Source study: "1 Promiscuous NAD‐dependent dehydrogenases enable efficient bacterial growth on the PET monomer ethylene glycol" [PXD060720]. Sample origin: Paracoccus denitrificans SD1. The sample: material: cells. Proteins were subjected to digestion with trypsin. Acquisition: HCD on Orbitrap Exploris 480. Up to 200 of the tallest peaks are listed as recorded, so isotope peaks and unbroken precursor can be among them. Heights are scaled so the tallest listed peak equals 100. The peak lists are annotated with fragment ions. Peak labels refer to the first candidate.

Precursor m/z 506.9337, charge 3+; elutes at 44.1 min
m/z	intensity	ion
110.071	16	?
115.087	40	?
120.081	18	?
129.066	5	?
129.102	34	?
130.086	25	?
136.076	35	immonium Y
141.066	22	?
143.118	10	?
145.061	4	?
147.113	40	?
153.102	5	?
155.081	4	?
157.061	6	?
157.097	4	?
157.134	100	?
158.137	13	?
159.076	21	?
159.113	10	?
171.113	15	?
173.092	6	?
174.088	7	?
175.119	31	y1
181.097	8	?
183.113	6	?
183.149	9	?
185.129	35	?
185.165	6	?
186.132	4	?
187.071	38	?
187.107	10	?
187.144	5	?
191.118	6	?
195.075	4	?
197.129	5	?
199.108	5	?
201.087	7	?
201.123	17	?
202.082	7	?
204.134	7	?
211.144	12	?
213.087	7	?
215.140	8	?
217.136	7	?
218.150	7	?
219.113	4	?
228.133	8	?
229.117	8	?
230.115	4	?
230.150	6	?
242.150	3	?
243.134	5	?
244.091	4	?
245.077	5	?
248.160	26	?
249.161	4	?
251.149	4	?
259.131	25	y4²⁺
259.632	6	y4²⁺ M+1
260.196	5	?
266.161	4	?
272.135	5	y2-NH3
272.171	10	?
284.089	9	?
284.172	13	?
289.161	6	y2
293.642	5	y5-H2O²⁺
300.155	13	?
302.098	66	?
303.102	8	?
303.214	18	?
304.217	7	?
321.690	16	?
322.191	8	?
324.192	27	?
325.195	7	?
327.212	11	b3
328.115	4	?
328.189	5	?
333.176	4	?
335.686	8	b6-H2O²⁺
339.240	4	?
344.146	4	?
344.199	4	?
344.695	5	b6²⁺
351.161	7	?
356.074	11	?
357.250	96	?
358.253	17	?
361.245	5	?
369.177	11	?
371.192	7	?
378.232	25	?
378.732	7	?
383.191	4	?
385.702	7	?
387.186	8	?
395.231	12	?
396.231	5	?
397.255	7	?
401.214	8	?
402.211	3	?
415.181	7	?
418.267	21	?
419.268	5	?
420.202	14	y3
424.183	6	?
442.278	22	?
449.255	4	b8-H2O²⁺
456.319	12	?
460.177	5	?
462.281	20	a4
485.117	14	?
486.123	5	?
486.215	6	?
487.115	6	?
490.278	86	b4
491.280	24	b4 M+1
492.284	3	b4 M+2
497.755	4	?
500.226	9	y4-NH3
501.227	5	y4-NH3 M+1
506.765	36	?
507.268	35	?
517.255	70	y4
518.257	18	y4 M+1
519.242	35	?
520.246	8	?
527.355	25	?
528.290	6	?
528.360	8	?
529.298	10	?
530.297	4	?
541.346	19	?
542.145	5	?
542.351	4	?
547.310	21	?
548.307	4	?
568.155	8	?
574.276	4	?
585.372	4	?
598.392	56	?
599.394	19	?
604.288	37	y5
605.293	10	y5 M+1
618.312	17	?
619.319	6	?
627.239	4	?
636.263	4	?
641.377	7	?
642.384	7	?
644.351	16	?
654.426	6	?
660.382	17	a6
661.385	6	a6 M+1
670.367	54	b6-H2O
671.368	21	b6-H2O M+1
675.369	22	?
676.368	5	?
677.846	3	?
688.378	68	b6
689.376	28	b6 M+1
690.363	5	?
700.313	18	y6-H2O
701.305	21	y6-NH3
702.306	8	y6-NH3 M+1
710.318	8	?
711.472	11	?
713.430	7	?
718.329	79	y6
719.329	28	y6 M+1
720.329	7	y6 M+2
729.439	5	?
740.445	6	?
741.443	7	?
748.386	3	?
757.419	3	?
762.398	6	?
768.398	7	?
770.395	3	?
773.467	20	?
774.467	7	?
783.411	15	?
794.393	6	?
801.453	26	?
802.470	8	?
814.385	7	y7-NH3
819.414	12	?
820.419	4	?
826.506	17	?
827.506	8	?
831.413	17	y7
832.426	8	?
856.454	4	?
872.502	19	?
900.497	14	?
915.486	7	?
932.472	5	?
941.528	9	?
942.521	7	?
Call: RGLYPTINSPMNR, probability 0.99
PTMs: none | Molecular formula: C65H107N21O19S | Intensity explained: 29% | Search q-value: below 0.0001 | Organism: Paracoccus denitrificans | Precursor neutral mass: 1517.779 Da | Residues the ladder does not order: R1-L3, P5-T6